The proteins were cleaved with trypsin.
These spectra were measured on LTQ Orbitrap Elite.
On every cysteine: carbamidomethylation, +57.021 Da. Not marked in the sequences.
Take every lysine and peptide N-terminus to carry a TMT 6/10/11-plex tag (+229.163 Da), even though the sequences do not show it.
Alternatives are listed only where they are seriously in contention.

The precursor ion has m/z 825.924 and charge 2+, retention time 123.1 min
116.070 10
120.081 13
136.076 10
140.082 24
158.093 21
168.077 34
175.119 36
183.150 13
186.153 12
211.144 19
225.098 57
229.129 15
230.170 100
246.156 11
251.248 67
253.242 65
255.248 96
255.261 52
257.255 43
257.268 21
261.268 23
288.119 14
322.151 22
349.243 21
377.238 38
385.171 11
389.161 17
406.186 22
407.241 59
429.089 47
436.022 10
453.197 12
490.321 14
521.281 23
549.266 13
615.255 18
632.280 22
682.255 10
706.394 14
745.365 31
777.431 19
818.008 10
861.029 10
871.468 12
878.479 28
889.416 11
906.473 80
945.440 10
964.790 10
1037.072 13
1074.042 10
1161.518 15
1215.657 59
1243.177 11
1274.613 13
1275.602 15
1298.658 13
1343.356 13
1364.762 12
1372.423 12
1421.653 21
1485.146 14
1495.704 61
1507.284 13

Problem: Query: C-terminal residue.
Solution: R (arginine).

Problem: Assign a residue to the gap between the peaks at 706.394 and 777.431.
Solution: Delta = 71.037; match: alanine (A) (residue mass 71.037).

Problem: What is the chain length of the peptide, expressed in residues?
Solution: 12 residues long.

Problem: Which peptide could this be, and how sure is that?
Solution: FLSEAELPECAR
Probability: 99%

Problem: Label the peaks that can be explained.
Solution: 120.081 is F immonium, 158.093 is y1-NH3+, 175.119 is y1+, 229.129 is y2-NH3+, 230.170 is intact tag, 246.156 is y2+, 288.119 is int(SEA), 349.243 is a1+, 377.238 is b1+, 389.161 is y3-NH3+, 406.186 is y3+, 490.321 is b2+, 615.255 is y5-NH3+, 632.280 is y5+, 706.394 is b4+, 745.365 is y6+, 777.431 is b5+, 878.479 is a6+, 906.473 is b6+, 945.440 is y8+, 1161.518 is y10+, 1274.613 is y11+